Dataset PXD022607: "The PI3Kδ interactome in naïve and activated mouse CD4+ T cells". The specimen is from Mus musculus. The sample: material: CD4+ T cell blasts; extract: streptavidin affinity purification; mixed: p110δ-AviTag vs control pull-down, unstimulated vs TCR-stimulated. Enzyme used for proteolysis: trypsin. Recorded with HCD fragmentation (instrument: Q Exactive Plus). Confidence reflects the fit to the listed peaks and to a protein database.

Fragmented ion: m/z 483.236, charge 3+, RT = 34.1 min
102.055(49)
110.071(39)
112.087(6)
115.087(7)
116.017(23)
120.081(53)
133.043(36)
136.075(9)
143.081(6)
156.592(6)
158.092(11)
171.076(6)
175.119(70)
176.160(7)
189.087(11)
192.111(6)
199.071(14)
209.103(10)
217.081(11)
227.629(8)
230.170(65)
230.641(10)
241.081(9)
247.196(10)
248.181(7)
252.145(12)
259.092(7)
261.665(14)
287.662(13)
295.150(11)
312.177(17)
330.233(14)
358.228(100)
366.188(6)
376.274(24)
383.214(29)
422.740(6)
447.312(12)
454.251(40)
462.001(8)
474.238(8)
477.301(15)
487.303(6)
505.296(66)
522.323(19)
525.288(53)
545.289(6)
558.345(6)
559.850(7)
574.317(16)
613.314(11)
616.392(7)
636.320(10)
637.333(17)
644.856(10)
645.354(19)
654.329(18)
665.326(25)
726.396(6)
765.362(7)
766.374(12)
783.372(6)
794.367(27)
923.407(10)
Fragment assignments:
175.12	y1
312.18	y2
156.59	y2(2+)
383.21	y3
192.11	y3(2+)
454.25	y4
227.63	y4(2+)
525.29	y5
654.33	y6
783.37	y7
358.23	b1
505.30	b2
665.33	b3
794.37	b4
923.41	b5
158.09	y1-17
295.15	y2-17
366.19	y3-17
636.32	y6-18
765.36	y7-18
330.23	a1
477.30	a2
637.33	a3
766.37	a4
115.09	internal AA-28
143.08	internal AA
209.10	internal AH
241.08	internal EE-18
259.09	internal EE
102.06	E immonium
110.07	H immonium
112.09	R-17 immonium
120.08	F immonium
133.04	C(cam) immonium
230.17	tag ion
Assignment: [TMT6plex]-QFC[Carbamidomethyl]EEAAAHR
Estimated probability: 0.99
PTMs: a TMT 6/10/11-plex tag on the N-terminus and carbamidomethylation on C3
Chemical formula: C58[13C]4H95N18[15N]O19S
Calculated monoisotopic mass: 1446.6877 Da
Intensity explained: 73%
Observed mass: 1446.686 Da